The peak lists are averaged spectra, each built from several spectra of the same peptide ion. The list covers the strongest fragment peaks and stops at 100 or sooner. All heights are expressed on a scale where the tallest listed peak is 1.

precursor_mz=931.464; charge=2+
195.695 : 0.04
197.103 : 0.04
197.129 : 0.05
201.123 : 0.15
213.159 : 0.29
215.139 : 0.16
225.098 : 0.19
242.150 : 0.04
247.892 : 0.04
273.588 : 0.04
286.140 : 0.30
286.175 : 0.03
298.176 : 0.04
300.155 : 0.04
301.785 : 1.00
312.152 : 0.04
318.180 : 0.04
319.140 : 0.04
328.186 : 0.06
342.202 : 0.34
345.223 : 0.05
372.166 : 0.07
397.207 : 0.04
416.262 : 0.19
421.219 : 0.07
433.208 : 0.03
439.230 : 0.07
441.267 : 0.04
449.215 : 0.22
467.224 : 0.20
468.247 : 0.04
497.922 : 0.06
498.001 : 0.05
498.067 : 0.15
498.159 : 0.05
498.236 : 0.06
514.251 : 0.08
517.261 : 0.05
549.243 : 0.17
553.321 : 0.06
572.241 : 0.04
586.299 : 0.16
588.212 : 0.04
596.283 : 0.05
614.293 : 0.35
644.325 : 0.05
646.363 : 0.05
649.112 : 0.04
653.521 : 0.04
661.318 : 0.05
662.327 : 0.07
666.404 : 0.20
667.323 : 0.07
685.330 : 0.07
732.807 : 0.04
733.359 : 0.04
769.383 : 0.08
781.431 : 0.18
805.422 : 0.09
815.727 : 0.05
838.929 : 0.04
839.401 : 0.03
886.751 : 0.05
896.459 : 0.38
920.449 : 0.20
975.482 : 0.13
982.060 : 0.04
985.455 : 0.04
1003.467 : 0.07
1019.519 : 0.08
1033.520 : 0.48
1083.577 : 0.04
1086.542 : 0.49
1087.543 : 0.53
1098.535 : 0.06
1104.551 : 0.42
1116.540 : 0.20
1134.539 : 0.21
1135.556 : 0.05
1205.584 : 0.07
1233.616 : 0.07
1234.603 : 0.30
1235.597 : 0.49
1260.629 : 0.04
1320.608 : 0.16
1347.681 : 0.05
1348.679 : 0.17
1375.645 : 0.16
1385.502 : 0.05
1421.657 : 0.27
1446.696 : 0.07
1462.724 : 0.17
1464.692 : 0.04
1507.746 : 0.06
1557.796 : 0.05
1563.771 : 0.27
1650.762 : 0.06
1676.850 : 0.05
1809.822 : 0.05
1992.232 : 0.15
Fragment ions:
- 805.422: y7
- 920.449: y8 +D
- 1019.519: y9 +V
- 1134.539: y10 +D
- 1205.584: y11 +A
- 1320.608: y12 +D
- 1421.657: y13 +T
- 213.159: b2 +IV
- 342.202: b3 +E
- 441.267: b4 +V
- 1116.540: y10-H2O
- 1135.556: y10 isotope
Ranked matches:
* IVEVTDADVDGMLDTLR [0.99]
Formula: C78H132N20O30S
Calculated mass: 1860.9139 Da
Explained intensity: 16%
Cleavages seen: 9 of 16
Source protein: Trigger factor (tig, P0A850)
Position in protein: 129-145

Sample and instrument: Taxon: Escherichia coli. Frag. method: HCD.